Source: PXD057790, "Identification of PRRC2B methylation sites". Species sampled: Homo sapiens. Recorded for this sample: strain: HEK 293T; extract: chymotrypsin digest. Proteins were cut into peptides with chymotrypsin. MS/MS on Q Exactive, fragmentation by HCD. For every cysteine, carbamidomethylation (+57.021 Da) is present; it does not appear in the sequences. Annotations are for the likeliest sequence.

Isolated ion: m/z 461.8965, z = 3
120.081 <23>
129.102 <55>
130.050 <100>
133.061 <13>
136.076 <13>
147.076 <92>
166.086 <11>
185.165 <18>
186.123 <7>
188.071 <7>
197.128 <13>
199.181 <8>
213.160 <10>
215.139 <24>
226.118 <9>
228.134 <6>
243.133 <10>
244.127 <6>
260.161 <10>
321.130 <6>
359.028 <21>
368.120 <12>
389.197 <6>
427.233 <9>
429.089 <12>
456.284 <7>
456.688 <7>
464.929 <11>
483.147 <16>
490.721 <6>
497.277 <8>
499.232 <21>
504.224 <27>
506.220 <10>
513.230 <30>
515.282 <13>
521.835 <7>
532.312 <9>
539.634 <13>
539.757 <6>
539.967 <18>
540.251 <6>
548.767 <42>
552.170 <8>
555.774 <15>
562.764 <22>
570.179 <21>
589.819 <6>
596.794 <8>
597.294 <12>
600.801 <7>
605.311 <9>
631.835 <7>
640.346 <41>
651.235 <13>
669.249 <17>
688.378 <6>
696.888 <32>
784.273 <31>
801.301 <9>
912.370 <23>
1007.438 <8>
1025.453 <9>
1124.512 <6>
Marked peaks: y1 +Q 147.076, y2 +I 260.161, b3 +DDH 368.120, b4 +D 483.147, b5 +S 570.179, b6 +V 669.249, b7 +D 784.273, b8 +K 912.370, b8 2+ 456.688, b9 +I 1025.453, b9 2+ 513.230, b10 +V 1124.512, b10 2+ 562.764, y1-NH3 130.050, y2-NH3 243.133, b5-H2O 552.170, b6-H2O 651.235, b9-H2O 1007.438, b9-H2O 2+ 504.224, int(IV-CO) 185.165, int(IV) 213.160, int(DK) 244.127, int(VDKI) 456.284
Rank 1: DDHDSVDKIVIQ
Confidence in the match: almost certain, 99%
Molecular formula: C58H94N16O23 | Precursor mass error: -0.1 ppm | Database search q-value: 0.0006 | Precursor neutral mass: 1382.668 Da | Cleavage: one end was not made by the enzyme